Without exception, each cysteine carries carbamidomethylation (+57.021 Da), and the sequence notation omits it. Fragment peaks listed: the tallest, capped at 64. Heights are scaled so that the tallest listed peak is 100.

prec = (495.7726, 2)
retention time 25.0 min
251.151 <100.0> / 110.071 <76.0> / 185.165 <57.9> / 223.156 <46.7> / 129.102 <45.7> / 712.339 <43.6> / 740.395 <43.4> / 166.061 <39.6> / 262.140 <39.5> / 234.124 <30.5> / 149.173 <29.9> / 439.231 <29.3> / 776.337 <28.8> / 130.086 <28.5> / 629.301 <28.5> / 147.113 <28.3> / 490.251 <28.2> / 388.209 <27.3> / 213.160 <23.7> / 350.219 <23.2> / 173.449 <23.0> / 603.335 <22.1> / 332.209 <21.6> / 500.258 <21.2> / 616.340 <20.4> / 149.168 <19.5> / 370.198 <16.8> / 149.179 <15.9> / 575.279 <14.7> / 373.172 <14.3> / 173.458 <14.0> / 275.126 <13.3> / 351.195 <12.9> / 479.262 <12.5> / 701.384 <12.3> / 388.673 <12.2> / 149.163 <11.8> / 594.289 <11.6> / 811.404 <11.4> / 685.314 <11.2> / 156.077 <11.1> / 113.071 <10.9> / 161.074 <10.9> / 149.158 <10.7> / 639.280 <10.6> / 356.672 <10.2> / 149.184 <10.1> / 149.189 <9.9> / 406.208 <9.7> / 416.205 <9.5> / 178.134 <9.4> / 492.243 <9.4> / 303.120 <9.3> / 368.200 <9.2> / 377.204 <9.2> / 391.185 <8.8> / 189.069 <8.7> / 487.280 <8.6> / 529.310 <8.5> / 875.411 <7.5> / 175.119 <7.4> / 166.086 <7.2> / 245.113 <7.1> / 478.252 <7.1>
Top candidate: LHHLVEDK (confidence 99%)
Mods: none
Monoisotopic mass: 989.5294 Da
Intensity explained: 46%
Source protein: DNA-directed RNA polymerase subunit beta (rpoB, Q8RHI6)
Location: 1034-1041
Residues whose order the peaks leave open: none
Annotated peaks: 110.071: immonium H, 129.102: y1-18, 130.086: y1-17, 147.113: y1, 223.156: a2, 245.113: y2-17, 251.151: b2, 262.140: y2, 350.219: int(HLV), 370.198: b3-18, 373.172: y3-18, 388.209: b3, 391.185: y3, 439.231: y7^2+, 479.262: int(HLVE), 487.280: int(HHLV), 490.251: y4, 603.335: y5, 740.395: y6
Probably mixed in: IVM[Oxidation]ESTRH (2+), giving 156.077: y1, 213.160: b2, 500.258: y4, 629.301: y5, 776.337: y6, 875.411: y7

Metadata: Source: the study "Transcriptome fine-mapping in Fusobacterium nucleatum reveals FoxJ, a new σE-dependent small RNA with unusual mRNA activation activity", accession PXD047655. Sampled organism(s): Fusobacterium nucleatum subsp. nucleatum ATCC 23726. Recorded for this sample: strain: ATCC 23726; material: cells; genome: NZ_CP028109.1. The digesting enzyme was trypsin. For these measurements the instrument was Orbitrap Fusion and fragmentation was done by HCD.